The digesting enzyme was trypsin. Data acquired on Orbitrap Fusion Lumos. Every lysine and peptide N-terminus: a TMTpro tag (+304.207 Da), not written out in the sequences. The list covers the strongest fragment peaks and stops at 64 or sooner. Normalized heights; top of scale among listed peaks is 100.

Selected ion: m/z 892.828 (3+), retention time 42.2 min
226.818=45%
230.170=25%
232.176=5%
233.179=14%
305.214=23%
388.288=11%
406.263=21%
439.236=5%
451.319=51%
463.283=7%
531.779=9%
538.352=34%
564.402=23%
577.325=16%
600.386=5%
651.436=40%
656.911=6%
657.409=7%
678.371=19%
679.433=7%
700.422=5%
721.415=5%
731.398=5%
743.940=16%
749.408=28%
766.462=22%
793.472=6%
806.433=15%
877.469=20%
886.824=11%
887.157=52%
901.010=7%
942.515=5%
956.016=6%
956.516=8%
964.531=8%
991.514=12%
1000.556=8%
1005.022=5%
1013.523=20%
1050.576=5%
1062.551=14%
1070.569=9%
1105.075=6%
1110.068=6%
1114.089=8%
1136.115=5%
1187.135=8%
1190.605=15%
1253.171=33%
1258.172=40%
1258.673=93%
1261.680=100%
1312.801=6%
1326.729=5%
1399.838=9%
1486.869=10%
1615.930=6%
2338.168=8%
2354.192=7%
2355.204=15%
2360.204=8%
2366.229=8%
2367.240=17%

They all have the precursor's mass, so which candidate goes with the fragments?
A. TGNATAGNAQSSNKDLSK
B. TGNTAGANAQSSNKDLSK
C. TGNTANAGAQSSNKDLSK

B, peptide TGNTAGANAQSSNKDLSK. The matched b and y ions number 23 for A, 25 for B and 23 for C.

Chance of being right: 0.99
Identified fragments: y(1) at 451.319; y(2) at 538.352; y(3) at 651.436; y(4) at 766.462; y(6) at 1312.801; y(6) 2+ at 656.911; y(7) at 1399.838; y(7) 2+ at 700.422; y(8) at 1486.869; y(8) 2+ at 743.940; y(13) 2+ at 964.531; y(15) 2+ at 1050.576; y(17) 2+ at 1136.115; b(1) at 406.263; b(2) at 463.283; b(3) at 577.325; b(4) at 678.371; b(5) at 749.408; b(6) at 806.433; b(7) at 877.469; b(8) at 991.514; b(9) at 1062.551; b(10) at 1190.605; b(14) 2+ at 956.016; b(15) 2+ at 1013.523; b(5)-H2O at 731.398; b(15)-NH3 2+ at 1005.022; b(17)-NH3 2+ at 1105.075; a(5) at 721.415; precursor-H2O 3+ at 886.824; precursor-NH3 3+ at 887.157; whole tag at 305.214; y(6) 2+ isotope at 657.409; b(14) 2+ isotope at 956.516